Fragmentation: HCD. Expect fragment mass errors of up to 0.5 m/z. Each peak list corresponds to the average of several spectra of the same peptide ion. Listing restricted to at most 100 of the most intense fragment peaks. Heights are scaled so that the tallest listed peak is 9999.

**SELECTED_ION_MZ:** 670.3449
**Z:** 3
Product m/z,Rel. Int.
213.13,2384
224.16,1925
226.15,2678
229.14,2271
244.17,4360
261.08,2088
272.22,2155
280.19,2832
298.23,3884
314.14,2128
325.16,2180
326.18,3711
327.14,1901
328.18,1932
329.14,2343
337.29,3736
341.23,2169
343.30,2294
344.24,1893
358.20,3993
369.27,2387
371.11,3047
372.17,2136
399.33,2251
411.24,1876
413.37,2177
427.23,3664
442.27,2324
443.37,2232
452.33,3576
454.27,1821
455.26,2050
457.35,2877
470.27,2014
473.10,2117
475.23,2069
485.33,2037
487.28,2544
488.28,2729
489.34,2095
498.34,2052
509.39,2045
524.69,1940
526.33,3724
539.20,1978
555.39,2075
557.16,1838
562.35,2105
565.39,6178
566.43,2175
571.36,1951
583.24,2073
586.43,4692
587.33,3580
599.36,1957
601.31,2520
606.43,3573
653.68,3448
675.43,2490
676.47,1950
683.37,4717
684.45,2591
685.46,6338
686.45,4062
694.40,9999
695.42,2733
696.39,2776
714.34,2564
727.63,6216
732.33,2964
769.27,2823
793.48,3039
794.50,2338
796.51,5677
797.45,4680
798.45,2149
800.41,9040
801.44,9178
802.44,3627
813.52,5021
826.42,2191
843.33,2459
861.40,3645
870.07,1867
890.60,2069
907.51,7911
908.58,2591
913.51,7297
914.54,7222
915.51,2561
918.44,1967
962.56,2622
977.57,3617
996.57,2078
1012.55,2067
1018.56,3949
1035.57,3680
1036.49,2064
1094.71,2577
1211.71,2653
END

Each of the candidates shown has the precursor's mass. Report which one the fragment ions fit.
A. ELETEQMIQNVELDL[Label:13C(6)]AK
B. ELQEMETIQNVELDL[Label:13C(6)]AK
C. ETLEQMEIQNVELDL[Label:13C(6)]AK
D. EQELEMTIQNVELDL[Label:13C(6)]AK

The answer is C, ETLEQMEIQNVELDL[Label:13C(6)]AK.

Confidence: secure, 99%
Explained peaks:
  337.29 y3
  452.33 y4
  565.39 y5
  694.40 y6
  793.48 y7
  907.51 y8
  454.27 y8^2+
  1035.57 y9
  601.31 b5
  732.33 b6
  861.40 b7
  213.13 b2-18
  326.18 b3-18
  455.26 b4-18
  583.24 b5-18
  843.33 b7-18
  566.43 y5 iso1
  695.42 y6 iso1
  908.58 y8 iso1
  1036.49 y9 iso1